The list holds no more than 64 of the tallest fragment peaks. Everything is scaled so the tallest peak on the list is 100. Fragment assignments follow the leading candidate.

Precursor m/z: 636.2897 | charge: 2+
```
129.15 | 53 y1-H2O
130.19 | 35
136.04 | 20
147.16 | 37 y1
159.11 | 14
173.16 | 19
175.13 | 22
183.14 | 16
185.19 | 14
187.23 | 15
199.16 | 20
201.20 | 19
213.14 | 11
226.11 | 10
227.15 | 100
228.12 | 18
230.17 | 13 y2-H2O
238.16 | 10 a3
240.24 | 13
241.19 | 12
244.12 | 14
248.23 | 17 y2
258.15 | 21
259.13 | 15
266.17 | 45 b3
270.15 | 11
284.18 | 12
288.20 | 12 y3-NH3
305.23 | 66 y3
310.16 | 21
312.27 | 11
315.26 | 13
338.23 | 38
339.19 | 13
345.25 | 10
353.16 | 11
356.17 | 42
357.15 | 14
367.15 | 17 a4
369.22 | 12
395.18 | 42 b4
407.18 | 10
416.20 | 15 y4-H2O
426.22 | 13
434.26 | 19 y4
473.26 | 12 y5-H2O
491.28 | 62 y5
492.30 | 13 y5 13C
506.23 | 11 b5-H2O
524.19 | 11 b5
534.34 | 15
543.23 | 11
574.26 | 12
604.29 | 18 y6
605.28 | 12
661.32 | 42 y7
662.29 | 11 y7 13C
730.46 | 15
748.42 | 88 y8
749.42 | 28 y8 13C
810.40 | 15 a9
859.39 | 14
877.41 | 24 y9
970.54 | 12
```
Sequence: (-17.03)-QGPEESGLGEGTK (99%)
Modified residues: ammonia loss on the N-terminus
Calculated monoisotopic mass: 1270.5677 Da
Explained intensity: 48%
Protein: Unconventional myosin-XVIIIa (Myo18a, Q9JMH9)
Species: Mus musculus
Residues the ladder does not order: Q1-P3

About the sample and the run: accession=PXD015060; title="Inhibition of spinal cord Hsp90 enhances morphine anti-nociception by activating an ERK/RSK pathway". The analysed material came from Mus musculus. Sample details: material: spinal cord lysate; extract: SDS-PAGE gel slice, in-gel trypsin digest. Instrument | Orbitrap Fusion Lumos. Expect fragment mass errors of up to 0.5 m/z.